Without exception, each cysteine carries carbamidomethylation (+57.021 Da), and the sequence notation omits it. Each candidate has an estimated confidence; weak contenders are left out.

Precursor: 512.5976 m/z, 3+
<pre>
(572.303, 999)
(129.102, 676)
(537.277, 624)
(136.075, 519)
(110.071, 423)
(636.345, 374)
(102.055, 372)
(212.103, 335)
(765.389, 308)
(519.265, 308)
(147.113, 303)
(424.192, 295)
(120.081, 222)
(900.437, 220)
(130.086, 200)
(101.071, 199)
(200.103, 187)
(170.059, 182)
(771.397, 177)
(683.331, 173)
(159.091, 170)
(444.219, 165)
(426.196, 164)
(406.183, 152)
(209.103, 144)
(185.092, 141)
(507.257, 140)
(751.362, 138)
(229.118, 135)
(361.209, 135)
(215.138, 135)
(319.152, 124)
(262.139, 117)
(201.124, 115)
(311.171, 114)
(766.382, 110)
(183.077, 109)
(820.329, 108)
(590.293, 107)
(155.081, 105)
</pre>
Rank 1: HAQSLVEAQPNVDK
Chance of being right: 0.99
Next best: n/a
Monoisotopic mass: 1534.7740 Da
Error: -2.0 ppm
Matched intensity: 76%
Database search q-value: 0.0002
Protein match: 2-oxoglutarate dehydrogenase complex component E1 (OGDH, Q02218)
Protein's organism: Homo sapiens
Peptide ends: one end was not made by the enzyme
Matched peaks: 101.071 [imm. Q]; 102.055 [imm. E]; 110.071 [imm. H]; 129.102 [y1-H2O]; 130.086 [y1-NH3]; 147.113 [y1]; 200.103 [int. AQ]; 201.124 [int. SL]; 209.103 [b2]; 212.103 [int. PN]; 229.118 [int. VE]; 262.139 [y2]; 311.171 [int. PNV]; 319.152 [b3-H2O]; 361.209 [y3]; 406.183 [b4-H2O]; 424.192 [b4]; 426.196 [int. EAQP]; 519.265 [b5-H2O]; 537.277 [b5]; 572.303 [y5]; 636.345 [b6]; 683.331 [y6-NH3]; 765.389 [b7]; 771.397 [y7]; 900.437 [y8]

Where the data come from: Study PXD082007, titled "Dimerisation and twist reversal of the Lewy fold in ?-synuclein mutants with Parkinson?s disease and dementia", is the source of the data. The specimen is from Homo sapiens. Sarkosyl-insoluble pellets dissolved in hexafluoroisopropanol, dried, reduced/alkylated in urea, digested with Lys-C then trypsin, desalted on C18/Poros R3 stage tips; label-free LC-MS/MS on Q Exactive Plus Orbitrap. Sample details: material: brain; extract: sarkosyl-insoluble fraction; method: label-free LC-MS/MS, Q Exactive Plus. Protease for the digest: trypsin. The fragments were produced by HCD.